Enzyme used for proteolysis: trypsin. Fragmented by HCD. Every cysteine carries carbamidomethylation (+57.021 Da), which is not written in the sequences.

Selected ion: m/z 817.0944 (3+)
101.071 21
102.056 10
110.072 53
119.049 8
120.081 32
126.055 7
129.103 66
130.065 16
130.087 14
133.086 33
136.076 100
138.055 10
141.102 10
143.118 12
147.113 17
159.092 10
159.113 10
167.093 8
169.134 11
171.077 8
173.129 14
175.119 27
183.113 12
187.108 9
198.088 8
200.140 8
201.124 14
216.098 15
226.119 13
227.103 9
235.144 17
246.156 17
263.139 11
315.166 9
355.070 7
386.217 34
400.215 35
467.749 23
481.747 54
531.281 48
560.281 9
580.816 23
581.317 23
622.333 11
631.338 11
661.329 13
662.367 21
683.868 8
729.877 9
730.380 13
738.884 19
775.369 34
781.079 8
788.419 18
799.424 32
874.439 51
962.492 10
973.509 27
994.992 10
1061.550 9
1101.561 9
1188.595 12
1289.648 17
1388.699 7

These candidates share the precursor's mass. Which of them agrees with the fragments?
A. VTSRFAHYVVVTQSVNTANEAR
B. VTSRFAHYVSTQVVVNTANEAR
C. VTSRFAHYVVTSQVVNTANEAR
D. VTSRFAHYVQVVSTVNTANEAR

It is C, VTSRFAHYVVTSQVVNTANEAR. Matched ions (b and y): 18 for A, 18 for B, 22 for C and 16 for D.

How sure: 99%
What each peak is: 101.071 immonium Q, 102.056 immonium E, 110.072 immonium H, 120.081 immonium F, 136.076 immonium Y, 173.129 a2+, 175.119 y1+, 183.113 b2-H2O+, 198.088 SQ-H2O internal, 201.124 b2+, 216.098 SQ internal, 235.144 YV-CO internal, 246.156 y2+, 263.139 YV internal, 315.166 SQV internal, 400.215 b7++, 481.747 b8++, 531.281 b9++, 560.281 y5+, 580.816 b10++, 581.317 b10++ M+1, 622.333 b11-H2O++, 631.338 b11++, 661.329 y6+, 662.367 b6+, 729.877 b13-H2O++, 730.380 b13-H2O++ M+1, 738.884 b13++, 775.369 y7+, 788.419 b14++, 799.424 b7+, 874.439 y8+, 962.492 b8+, 973.509 y9+, 994.992 y18-NH3++, 1061.550 b9+, 1101.561 y10+, 1188.595 y11+, 1289.648 y12+